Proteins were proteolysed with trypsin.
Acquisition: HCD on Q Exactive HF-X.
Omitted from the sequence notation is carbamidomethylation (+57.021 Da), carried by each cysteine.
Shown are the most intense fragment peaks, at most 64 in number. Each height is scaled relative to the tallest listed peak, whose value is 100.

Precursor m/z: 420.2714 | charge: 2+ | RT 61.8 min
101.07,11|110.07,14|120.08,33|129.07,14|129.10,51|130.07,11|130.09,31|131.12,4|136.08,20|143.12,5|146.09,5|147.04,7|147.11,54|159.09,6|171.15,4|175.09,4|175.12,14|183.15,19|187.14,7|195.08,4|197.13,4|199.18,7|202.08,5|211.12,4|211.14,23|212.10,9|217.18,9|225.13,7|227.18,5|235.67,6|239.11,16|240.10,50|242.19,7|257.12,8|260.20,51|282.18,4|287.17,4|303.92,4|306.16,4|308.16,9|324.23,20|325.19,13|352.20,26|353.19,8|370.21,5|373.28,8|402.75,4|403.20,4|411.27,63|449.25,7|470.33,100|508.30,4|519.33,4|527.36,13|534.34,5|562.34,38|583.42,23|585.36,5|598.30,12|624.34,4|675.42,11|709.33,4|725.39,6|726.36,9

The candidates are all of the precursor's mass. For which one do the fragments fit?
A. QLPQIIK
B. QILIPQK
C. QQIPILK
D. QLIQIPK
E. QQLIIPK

(C)
Per candidate, the matched b and y ions number 3 for A, 1 for B, 8 for C, 1 for D and 6 for E.

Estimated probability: 99%
Assigned peaks:
470.33	y4+
411.27	precursor-H2O++
147.11	y1+
260.20	y2+
129.10	y1-H2O+
240.10	b2-NH3+
562.34	b5-H2O+
130.09	y1-NH3+
352.20	b3-H2O+
211.14	internal-IP
583.42	y5+
324.23	internal-IPI
183.15	internal-IP-CO
239.11	b2-H2O+
675.42	b6-H2O+
101.07	a1+
373.28	y3+
257.12	b2+
353.19	b3-NH3+
242.19	y2-H2O+
199.18	internal-IL-CO
449.25	b4-H2O+
235.67	y4++
227.18	internal-IL
370.21	b3+